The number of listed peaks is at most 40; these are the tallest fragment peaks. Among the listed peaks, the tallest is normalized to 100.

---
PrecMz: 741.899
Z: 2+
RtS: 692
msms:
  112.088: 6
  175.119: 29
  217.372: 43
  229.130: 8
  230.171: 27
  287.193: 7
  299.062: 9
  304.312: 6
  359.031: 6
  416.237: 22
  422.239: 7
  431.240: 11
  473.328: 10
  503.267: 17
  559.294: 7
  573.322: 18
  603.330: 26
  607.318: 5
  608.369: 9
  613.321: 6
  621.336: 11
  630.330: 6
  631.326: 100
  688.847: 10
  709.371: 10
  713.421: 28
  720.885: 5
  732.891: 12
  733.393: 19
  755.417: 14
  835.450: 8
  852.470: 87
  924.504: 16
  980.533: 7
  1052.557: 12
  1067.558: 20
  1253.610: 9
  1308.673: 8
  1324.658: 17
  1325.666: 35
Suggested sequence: (+229.16)-GESQPPVQGQAR, probability 99%
Theoretical neutral mass: 1481.7789 Da | Matched intensity: 68% | Backbone bonds with an ion: 8 of 11 | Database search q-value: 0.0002 | Source protein: Bromodomain adjacent to zinc finger domain, 2A (Baz2a, A0ABK0LBX1) | Protein positions: 737-748 | Species: Rattus norvegicus | Precursor neutral mass: 1481.783 Da | Order taken from the database: P6-V7, G9-A11
Ion assignments: 112.088 [imm R-NH3], 175.119 [y1], 229.130 [y2-NH3], 230.171 [intact tag], 287.193 [b1], 416.237 [b2], 422.239 [int QPPV], 431.240 [y4], 503.267 [b3], 559.294 [y5], 603.330 [a4], 607.318 [int PPVQGQ], 613.321 [b4-H2O], 631.326 [b4], 732.891 [precursor-H2O(2+)], 733.393 [precursor-NH3(2+)], 755.417 [y7], 835.450 [y8-NH3], 852.470 [y8], 924.504 [b7], 980.533 [y9], 1052.557 [b8], 1067.558 [y10], 1308.673 [b11]

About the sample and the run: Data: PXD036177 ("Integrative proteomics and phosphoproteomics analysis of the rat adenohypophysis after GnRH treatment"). In terms of species, the sample is from Rattus norvegicus. Sample conditions: material: adenohypophysis; multiplexed conditions: negative control and GnRH (gonadorelin) treated. Proteins were proteolysed with trypsin. Spectra from Q Exactive HF, fragmentation method HCD.